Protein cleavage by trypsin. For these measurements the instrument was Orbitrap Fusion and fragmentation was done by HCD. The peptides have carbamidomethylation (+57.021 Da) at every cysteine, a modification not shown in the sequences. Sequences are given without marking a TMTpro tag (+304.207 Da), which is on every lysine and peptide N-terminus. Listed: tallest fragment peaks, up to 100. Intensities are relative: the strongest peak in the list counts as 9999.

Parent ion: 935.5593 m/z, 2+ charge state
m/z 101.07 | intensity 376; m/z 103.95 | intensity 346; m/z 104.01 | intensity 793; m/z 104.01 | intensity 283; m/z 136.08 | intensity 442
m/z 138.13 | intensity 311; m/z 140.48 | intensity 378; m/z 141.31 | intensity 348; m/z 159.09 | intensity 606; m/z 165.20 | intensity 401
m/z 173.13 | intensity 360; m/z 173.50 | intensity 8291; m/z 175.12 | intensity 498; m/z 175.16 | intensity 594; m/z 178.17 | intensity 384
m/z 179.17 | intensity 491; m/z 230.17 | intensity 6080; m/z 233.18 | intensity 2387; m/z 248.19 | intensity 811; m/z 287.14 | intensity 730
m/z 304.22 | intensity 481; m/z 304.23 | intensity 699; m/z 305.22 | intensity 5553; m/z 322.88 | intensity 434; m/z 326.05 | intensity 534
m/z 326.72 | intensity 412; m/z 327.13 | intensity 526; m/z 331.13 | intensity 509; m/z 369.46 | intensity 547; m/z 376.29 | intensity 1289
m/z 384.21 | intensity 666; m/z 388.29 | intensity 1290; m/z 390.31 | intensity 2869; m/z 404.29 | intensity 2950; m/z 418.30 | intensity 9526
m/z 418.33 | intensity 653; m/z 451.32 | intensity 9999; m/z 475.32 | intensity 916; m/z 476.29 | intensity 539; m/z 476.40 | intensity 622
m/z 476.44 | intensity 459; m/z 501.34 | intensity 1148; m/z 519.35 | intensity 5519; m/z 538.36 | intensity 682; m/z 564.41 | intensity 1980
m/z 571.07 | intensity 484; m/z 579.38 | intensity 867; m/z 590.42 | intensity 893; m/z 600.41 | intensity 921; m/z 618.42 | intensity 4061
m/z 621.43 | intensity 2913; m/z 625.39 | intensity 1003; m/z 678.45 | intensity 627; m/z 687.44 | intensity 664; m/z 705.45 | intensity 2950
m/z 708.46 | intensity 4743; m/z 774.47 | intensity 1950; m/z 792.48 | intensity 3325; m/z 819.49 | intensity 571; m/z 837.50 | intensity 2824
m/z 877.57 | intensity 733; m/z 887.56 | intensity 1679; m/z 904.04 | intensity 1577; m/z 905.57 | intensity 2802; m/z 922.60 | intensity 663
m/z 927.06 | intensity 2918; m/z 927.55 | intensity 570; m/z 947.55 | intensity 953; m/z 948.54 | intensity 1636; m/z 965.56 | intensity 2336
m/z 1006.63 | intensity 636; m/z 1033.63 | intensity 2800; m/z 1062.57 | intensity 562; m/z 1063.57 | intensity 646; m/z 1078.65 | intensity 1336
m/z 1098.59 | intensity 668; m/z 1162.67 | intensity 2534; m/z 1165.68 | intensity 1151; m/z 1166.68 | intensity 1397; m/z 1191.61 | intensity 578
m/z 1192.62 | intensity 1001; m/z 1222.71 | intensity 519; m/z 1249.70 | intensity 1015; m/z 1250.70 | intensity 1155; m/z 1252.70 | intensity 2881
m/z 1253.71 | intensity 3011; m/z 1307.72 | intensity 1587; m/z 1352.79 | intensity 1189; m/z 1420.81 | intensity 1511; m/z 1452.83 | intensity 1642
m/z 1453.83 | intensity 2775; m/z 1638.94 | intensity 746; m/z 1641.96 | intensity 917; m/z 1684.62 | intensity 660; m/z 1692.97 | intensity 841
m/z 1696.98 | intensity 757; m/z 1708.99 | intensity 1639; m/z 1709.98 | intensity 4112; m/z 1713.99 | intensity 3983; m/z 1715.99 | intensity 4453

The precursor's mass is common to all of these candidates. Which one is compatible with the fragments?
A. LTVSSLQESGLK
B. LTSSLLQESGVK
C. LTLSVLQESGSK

Result: A, LTVSSLQESGLK. The number of matched b and y ions is 19 for A, 4 for B and 5 for C.

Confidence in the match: 0.99
Peak labels: 101.07 -> imm(Q); 305.22 -> tag ion; 390.31 -> a1; 418.30 -> b1; 451.32 -> y1; 501.34 -> b2-H2O; 519.35 -> b2; 564.41 -> y2; 590.42 -> a3; 600.41 -> b3-H2O; 618.42 -> b3; 621.43 -> y3; 687.44 -> b4-H2O; 705.45 -> b4; 708.46 -> y4; 774.47 -> b5-H2O; 792.48 -> b5; 819.49 -> y5-H2O; 837.50 -> y5; 877.57 -> a6; 887.56 -> b6-H2O; 905.57 -> b6; 927.06 -> prec-NH3++; 947.55 -> y6-H2O; 948.54 -> y6-NH3; 965.56 -> y6; 1033.63 -> b7; 1078.65 -> y7; 1162.67 -> b8; 1165.68 -> y8; 1166.68 -> y8 isotope; 1249.70 -> b9; 1250.70 -> b9 isotope; 1252.70 -> y9; 1253.71 -> y9 isotope; 1452.83 -> y11; 1453.83 -> y11 isotope